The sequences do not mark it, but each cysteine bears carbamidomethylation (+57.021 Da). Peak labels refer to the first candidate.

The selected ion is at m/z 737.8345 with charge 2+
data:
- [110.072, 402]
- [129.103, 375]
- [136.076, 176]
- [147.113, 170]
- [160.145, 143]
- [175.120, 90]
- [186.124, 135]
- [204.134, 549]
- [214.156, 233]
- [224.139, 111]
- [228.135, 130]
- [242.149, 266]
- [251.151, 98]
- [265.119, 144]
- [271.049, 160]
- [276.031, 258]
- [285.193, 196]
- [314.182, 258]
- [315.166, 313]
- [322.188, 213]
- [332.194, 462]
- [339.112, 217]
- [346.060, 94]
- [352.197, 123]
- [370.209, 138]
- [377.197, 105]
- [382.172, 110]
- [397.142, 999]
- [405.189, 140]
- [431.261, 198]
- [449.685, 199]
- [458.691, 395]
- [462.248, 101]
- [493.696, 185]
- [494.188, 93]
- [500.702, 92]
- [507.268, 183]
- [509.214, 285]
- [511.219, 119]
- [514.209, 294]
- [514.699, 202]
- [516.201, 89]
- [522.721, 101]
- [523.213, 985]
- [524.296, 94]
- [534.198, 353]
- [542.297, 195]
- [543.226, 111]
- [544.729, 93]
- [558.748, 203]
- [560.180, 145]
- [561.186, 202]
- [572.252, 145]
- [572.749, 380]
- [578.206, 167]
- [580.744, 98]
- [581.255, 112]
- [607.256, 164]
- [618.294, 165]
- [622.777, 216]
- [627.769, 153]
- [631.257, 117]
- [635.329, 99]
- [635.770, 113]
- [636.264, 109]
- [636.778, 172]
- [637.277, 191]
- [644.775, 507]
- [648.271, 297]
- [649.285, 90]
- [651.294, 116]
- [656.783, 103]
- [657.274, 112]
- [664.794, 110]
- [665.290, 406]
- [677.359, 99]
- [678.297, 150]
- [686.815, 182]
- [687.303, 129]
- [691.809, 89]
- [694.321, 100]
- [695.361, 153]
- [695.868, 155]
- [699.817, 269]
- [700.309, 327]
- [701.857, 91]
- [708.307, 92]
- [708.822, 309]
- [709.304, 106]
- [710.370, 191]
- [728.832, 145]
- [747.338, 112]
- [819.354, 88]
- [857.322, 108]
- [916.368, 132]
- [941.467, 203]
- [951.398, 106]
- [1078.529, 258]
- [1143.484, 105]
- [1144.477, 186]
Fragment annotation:
110.07 → Imm-H
129.10 → y1-H2O
147.11 → y1
186.12 → y2-H2O
204.13 → y2
214.16 → a2
224.14 → b2-H2O
242.15 → b2
314.18 → y3-H2O
315.17 → y3-NH3
332.19 → y3
352.20 → b3-H2O
370.21 → b3
431.26 → y4
507.27 → b4
544.73 → y9-NH3 2+
572.25 → b9 2+
618.29 → b5-NH3
627.77 → b10-NH3 2+
635.33 → b5
636.26 → b10 2+
664.79 → b11 2+
665.29 → y11-NH3 2+
728.83 → precursor-H2O 2+
1143.48 → b9
Peptide candidates: {"QLQHQLNEVQGK with an iron(III) ion in place of three protons (+52.911 Da) (unlocalised)": "90%"}
Precursor neutral mass: 1473.654 Da

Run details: Recorded for this sample: material: dried whole insect powder. Proteins were subjected to digestion with trypsin. The peptides were measured on Q Exactive HF.